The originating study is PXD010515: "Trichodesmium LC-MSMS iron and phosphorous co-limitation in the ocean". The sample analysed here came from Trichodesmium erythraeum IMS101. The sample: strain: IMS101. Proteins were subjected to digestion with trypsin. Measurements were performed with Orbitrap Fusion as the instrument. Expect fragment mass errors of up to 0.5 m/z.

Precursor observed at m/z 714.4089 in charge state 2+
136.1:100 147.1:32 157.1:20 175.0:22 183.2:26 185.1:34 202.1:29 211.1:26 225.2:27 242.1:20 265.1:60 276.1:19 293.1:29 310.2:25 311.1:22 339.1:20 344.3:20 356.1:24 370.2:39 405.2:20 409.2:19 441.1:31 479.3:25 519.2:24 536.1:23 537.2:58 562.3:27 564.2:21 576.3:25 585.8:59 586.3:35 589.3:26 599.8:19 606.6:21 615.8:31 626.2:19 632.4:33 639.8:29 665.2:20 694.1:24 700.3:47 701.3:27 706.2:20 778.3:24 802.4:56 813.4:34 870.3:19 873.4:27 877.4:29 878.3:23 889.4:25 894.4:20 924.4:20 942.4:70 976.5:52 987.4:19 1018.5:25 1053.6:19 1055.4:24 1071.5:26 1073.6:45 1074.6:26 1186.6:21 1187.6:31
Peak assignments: {"y1": 147.1, "y2": 276.1, "y5": 564.2, "y6": 665.2, "y7": 778.3, "y8": 877.4, "y9": 976.5, "y11": 1186.6, "b2": 242.1, "b3": 339.1, "b2-NH3": 225.2, "b6-H2O": 632.4}
Interpretation: LQPIVVITSNSEK, 99%
Theoretical neutral mass: 1426.8031 Da
Bond coverage: 9 of 12
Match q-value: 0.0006
Protein match: ATPase-like protein (Tery_2060, Q113M3)
Observed mass: 1426.803 Da
Order not shown by the fragments: L1-Q2, S9-S11